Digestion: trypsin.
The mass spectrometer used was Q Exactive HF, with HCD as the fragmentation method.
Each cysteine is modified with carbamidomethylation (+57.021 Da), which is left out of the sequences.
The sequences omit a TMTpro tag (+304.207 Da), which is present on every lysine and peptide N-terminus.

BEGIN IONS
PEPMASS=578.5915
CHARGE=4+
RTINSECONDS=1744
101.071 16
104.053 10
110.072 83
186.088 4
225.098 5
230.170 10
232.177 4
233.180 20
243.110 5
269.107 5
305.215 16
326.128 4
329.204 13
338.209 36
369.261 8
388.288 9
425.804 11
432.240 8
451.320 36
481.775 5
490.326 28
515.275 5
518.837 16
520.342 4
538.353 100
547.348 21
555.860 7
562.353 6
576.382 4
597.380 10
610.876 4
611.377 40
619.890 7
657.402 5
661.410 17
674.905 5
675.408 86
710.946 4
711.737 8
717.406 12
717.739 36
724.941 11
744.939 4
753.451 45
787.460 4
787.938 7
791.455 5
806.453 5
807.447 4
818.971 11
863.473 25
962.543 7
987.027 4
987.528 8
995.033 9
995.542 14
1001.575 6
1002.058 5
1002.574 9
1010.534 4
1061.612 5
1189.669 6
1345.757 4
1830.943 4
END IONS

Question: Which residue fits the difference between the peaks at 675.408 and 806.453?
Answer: The gap equals 131.045 and corresponds to methionine (M), which has a residue mass of 131.040.

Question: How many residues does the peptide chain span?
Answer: Length: 13 residues.

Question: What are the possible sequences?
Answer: KLEGGQQVGMHSK (prob. 0.99)

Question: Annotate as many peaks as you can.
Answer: 451.320 y1; 538.353 y2; 675.408 y3; 338.209 y3(2+); 806.453 y4; 863.473 y5; 432.240 y5(2+); 962.543 y6; 481.775 y6(2+); 369.261 b1(2+); 425.804 b2(2+); 490.326 b3(2+); 518.837 b4(2+); 547.348 b5(2+); 611.377 b6(2+); 724.941 b8(2+); 753.451 b9(2+); 818.971 b10(2+); 520.342 y2-18; 657.402 y3-18; 329.204 y3-18(2+); 744.939 b9-17(2+); 186.088 int GQ; 225.098 int HS; 243.110 int GGQ; 269.107 int MH; 326.128 int GMH; 101.071 imm(Q); 104.053 imm(M); 110.072 imm(H); 305.215 intact tag

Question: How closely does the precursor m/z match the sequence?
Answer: Using the theoretical m/z of 578.5898, one obtains an error of +3.0 ppm.

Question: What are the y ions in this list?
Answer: y1, y2, y3, y4, y5 and y6.

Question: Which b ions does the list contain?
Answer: b1, b2, b3, b4, b5, b6, b8, b9 and b10.